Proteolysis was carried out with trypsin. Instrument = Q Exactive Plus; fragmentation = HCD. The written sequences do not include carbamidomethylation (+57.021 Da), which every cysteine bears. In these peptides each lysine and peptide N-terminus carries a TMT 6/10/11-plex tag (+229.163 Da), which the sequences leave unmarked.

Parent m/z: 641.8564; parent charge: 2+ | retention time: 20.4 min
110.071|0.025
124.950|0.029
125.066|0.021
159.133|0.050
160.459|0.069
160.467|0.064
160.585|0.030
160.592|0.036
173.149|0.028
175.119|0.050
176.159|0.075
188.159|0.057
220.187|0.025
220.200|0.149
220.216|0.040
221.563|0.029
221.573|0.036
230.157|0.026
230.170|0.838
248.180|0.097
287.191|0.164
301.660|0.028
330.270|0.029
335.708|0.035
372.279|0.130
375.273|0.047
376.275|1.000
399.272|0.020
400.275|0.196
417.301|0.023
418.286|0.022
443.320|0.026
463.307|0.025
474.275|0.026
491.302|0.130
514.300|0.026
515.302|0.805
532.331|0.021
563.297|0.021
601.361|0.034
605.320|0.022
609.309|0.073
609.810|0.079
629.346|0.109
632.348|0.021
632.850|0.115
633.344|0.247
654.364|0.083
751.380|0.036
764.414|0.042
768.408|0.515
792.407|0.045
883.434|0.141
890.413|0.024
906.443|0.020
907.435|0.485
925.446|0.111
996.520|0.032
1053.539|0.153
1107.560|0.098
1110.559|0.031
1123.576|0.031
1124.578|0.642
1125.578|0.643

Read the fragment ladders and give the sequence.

With a charge of 2+, the precursor at m/z 641.8564 amounts to 1281.698 Da as a neutral molecule.

y ladder, read from the C-terminal end, beginning with water plus a proton (19.018):
y1 376.275: +357.257 = K(+229.16)
y2 491.302: +115.027 = D
y3 654.364: +163.062 = Y
y4 768.408: +114.044 = N
y5 883.434: +115.026 = D
y6 996.520: +113.086 = L/I
Mass difference, last y ion to MH+: 286.19 = G with the terminal +229.16

The b series goes from the N-terminus, and its starting value is a proton (1.007):
b1 287.191: +286.184 = G with the terminal +229.16
b2 400.275: +113.084 = L/I
b3 515.302: +115.027 = D
b4 629.346: +114.044 = N
b5 792.407: +163.061 = Y
b6 907.435: +115.028 = D
Going from the last b ion to the whole peptide (MH+ minus water): 357.26 = K(+229.16)

The peptide in the match is GIDNYDK, at 1281.697 Da by calculation. Caveat: nothing in these steps tells L from I.

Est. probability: 0.99
Peak labels: 376.275 is y1; 230.170 is intact tag; 515.302 is b3; 768.408 is y4; 907.435 is b6; 633.344 is precursor-17^2+; 400.275 is b2; 287.191 is b1; 883.434 is y5; 372.279 is a2; 491.302 is y2; 632.850 is precursor-18^2+; 629.346 is b4; 654.364 is y3; 792.407 is b5; 764.414 is a5; 751.380 is y4-17; 996.520 is y6; 474.275 is y2-17; 890.413 is b6-17